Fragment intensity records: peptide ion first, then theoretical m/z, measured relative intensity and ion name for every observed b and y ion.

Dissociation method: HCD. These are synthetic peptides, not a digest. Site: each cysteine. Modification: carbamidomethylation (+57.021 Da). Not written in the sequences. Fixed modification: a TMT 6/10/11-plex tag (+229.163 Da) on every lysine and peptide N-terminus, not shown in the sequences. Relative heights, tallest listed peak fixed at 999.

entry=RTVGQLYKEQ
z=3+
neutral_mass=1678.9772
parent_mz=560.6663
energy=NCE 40
       m/z       相対強度         帰属
--------------------------------
  386.2374        999       b5^2
  633.3769        909         y3
  796.4402        899         y4
  771.4675        529         b5
  442.7794        460       b6^2
  487.3190        330         b2
  524.3110        330       b7^2
  643.4089        280         b4
 1047.6149        280         b7
  147.0764        270         y1
  322.2081        260       b4^2
  244.1631        240       b2^2
  884.5515        230         b6
  909.5243        220         y5
  702.9400        210       b8^2
  193.6393        130       b1^2
  767.4613        130       b9^2

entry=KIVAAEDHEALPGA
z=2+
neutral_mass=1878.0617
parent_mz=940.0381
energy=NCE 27
       m/z       相対強度         帰属
--------------------------------
  818.4772        999      b11^2
  761.9351        739      b10^2
  726.4166        280       b9^2
  661.8953         70       b8^2
  593.3658         60       b7^2
  244.1292         40         y3
 1185.7244         30         b7
  357.2133         20         y4
  867.0035         20      b12^2
  895.5143         20      b13^2
  587.4281         10         b1
  694.3519         10         y7
  799.5806         10         b3
 1070.6974         10         b6

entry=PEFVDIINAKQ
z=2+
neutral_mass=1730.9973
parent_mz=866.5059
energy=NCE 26
       m/z       相対強度         帰属
--------------------------------
  793.4713        999      b10^2
  817.4293        749         b5
  915.5825        552         y6
  802.4984        333         y5
  456.2656        281         b2
 1030.6094        270         y7
 1043.5974        250         b7
  930.5134        239         b6
  603.3340        219         b3
  689.4144        219         y4
  702.4024        198         b4
 1129.6779        198         y8
 1276.7462        166         y9
  504.3343        135         y2
  575.3714        104         y3
 1228.6775        104         b9
 1157.6404         94         b8
  703.3981         73      y10^2

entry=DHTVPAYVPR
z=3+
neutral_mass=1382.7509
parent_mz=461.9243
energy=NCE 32
       m/z       相対強度         帰属
--------------------------------
  702.3933        999         y6
  351.7003        490       y6^2
  605.3406        440         y5
  292.1555        430       b3^2
  534.3035        410         y4
  482.2561        350         b2
  583.3038        340         b3
  241.6317        240       b2^2
  682.3721        150         b4
  272.1717        140         y2
  175.1190        130         y1
  345.1971        120         b1
  371.2401         80         y3
  341.6897         30       b4^2
  801.4617         10         y7

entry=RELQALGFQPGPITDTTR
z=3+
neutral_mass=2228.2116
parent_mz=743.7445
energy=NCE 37
       m/z       相対強度         帰属
--------------------------------
  957.5000        999         y9
  499.3032        879       b7^2
  636.8668        759       b9^2
  377.2143        529         y3
  572.8375        480       b8^2
  593.2889        370         y5
  414.2505        340       b5^2
  860.4472        330         y8
  470.7925        320       b6^2
  402.2165        240       y7^2
  803.4258        230         y7
  378.7319        220       b4^2
  479.2536        210       y9^2
  997.5992        200         b7
  175.1190        160         y1
 1144.6676        140         b8
  492.2412        100         y4
  706.3730        100         y6
  827.4937        100         b5
 1272.7262        100         b9
  713.9039         70      b11^2
  756.4565         60         b4
  276.1666         50         y2
  386.2713         50         b1
  258.1606         40       b2^2
  628.3979         40         b3
  940.5778         40         b6
  314.7026         30       b3^2
  430.7273         30       y8^2
  515.3139         30         b2
 1085.5586         30        y10
 1289.6484         30        y12
  685.3931         20      b10^2
 1232.6270         20        y11
  193.6393         10       b1^2
  801.4177         10      y15^2
  927.0096         10      b15^2

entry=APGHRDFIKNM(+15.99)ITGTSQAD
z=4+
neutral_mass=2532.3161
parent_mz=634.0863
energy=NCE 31
       m/z       相対強度         帰属
--------------------------------
  777.0878        999      b17^3
  734.4016        585      b16^3
  619.0186        514      b12^3
  705.3909        500      b15^3
  671.7083        485      b14^3
  205.0819        471         y2
  652.7012        457      b13^3
  134.0448        371         y1
  581.3239        357      b11^3
  532.3121        100      b10^3
  301.2073         86         b1
  432.2379         86       b6^2
  762.4005         71      y12^2
  800.7668         71      b18^3
  494.2978         57       b9^3
  333.1405         29         y3
  562.3141         29       b8^2
  871.4822         29      b11^2
 1101.0988         29      b16^2

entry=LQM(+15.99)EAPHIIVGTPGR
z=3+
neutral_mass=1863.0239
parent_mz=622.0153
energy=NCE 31
       m/z       相対強度         帰属
--------------------------------
  526.7734        999       b7^2
  699.4148        912         y7
  586.3307        521         y6
  487.2623        391         y5
  583.3155        391       b8^2
  812.4988        391         y8
  818.4280        391         b5
  639.8575        217       b9^2
  523.8089        174      y10^2
  747.3909        174         b4
  175.1190         87         y1
  471.3128         87         b2
  475.2825         87       y9^2
  689.3917         87      b10^2
  949.5578         87         y9
 1046.6106         87        y10
  329.1932         43         y3
  430.2408         43         y4
  559.3275         43      y11^2
  618.3483         43         b3